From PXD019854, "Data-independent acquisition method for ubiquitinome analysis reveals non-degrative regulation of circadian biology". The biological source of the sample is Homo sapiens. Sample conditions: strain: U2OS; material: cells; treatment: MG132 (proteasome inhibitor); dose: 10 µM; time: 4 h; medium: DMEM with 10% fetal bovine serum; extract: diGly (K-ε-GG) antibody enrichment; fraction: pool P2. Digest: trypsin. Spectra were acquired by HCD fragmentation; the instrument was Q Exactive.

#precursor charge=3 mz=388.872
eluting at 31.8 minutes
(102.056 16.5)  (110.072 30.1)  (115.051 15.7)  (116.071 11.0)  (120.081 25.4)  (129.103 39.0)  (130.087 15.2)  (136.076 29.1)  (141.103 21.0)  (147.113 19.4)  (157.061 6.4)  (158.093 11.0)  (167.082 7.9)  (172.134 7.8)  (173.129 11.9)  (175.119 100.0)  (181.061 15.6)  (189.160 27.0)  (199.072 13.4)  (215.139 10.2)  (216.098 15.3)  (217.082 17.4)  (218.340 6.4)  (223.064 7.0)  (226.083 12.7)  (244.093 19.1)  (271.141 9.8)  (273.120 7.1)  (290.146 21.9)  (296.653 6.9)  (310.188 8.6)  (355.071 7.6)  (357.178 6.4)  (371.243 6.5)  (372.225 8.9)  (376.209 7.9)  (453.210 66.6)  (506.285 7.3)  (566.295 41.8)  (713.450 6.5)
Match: NELK[GG]IYDR [confident, 99%]
PTMs: a diglycine remnant of ubiquitin on K4 | Molecular formula: C50H81N15O17 | Share of listed intensity explained: 48% | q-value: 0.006 | Protein: Midasin (MDN1, Q9NU22) | Position in protein: 1684-1691 | Organism: Homo sapiens | Measured neutral mass: 1163.594 Da
Assignments:
(102.056 16.5)[immonium E]  (110.072 30.1)[unknown]  (115.051 15.7)[unknown]  (116.071 11.0)[unknown]  (120.081 25.4)[unknown]  (129.103 39.0)[unknown]  (130.087 15.2)[unknown]  (136.076 29.1)[immonium Y]  (141.103 21.0)[unknown]  (147.113 19.4)[unknown]  (157.061 6.4)[unknown]  (158.093 11.0)[y1-NH3]  (167.082 7.9)[unknown]  (172.134 7.8)[unknown]  (173.129 11.9)[unknown]  (175.119 100.0)[y1]  (181.061 15.6)[unknown]  (189.160 27.0)[unknown]  (199.072 13.4)[unknown]  (215.139 10.2)[unknown]  (216.098 15.3)[a2]  (217.082 17.4)[unknown]  (218.340 6.4)[unknown]  (223.064 7.0)[unknown]  (226.083 12.7)[b2-H2O]  (244.093 19.1)[b2]  (271.141 9.8)[unknown]  (273.120 7.1)[y2-NH3]  (290.146 21.9)[y2]  (296.653 6.9)[unknown]  (310.188 8.6)[unknown]  (355.071 7.6)[unknown]  (357.178 6.4)[b3]  (371.243 6.5)[unknown]  (372.225 8.9)[unknown]  (376.209 7.9)[unknown]  (453.210 66.6)[y3]  (506.285 7.3)[unknown]  (566.295 41.8)[y4]  (713.450 6.5)[unknown]